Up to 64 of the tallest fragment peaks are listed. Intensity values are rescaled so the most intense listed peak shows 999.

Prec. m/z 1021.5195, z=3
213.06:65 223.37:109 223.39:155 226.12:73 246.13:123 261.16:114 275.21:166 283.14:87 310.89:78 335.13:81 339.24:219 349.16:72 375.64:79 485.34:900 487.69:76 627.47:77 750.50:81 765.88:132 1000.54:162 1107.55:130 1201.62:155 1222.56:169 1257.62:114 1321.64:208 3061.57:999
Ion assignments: y2 at 261.16, b3 at 335.13, y11 at 1107.55, b12 at 1201.62, y12 at 1222.56, y13 at 1321.64
Best hit: GYNVTGPVKDAVAAADLVVDAAKEGGGFENK (0.60)

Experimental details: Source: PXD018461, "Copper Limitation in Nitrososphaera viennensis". organism=Nitrososphaera viennensis EN76. Recorded for this sample: strain: EN76; material: cells; treatment: copper limitation (TETA chelator); time: 13 days; extract: TRIzol protein extract. Protease for the digest: trypsin. Mass spectrometer used: Q Exactive Plus. The peak lists were processed by MaxQuant, which moves fragments of known charge to their 1+ m/z.